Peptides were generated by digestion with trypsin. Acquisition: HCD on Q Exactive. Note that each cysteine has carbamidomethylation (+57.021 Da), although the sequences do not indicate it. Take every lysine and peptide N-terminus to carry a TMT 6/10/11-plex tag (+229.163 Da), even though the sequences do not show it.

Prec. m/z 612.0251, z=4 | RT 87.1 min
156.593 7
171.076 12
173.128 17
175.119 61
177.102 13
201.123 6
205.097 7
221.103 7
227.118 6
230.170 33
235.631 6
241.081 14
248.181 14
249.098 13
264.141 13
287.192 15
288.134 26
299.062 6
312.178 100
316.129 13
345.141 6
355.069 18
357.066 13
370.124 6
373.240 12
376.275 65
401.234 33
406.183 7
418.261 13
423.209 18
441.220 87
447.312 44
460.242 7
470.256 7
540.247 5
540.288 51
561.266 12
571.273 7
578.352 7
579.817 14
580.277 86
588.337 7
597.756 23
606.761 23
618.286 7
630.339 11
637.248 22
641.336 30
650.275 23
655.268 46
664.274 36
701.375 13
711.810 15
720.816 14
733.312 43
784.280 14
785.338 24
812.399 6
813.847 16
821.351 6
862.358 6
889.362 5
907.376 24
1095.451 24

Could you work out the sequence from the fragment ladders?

The precursor ion (m/z 612.0251, charge 4+) has a neutral mass of 2444.071 Da.

Reading the y ions from the C-terminus, with water plus a proton (19.018) as the start:
y1 175.119: +156.101 = R
y2 312.178: +137.059 = H
y3 441.220: +129.042 = E
y4 540.288: +99.068 = V
y5 641.336: +101.048 = T
y7 812.399: +171.063 = maybe G + N; order not shown
Last y ion to MH+: 1632.68 = residues not identified by this step

The b ladder begins at 1.007 (a proton) and is read from the N-terminus:
b1 287.192: +286.185 = G with the terminal +229.16
b2 401.234: +114.042 = N
b3 561.266: +160.032 = C(+57.02)
b4 618.286: +57.020 = G
b5 733.312: +115.026 = D
b7 907.376: +174.064 = a mass that would fit S + S

From b 907.376, y 812.399 and the neutral mass: 726.31 = residues not identified by this step

Putting the steps together: GNCGD<gap 174.064><gap 726.31><gap 171.063>TVEHR. This is not a full sequence.

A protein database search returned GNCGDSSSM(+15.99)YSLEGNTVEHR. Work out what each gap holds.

SS weighs 174.064, for the gap of 174.064.
SM(+15.99)YSLE weighs 726.289, for the gap of 726.31.
GN weighs 171.064, for the gap of 171.063.
Total: 2444.054 Da calculated, 2444.071 Da from the precursor.

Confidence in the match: 90%
Fragment annotation: 156.593 (y2++), 175.119 (y1+), 230.170 (whole tag), 287.192 (b1+), 312.178 (y2+), 373.240 (a2+), 401.234 (b2+), 423.209 (y3-H2O+), 441.220 (y3+), 540.288 (y4+), 561.266 (b3+), 618.286 (b4+), 641.336 (y5+), 733.312 (b5+), 812.399 (y7+), 889.362 (b7-H2O+), 907.376 (b7+)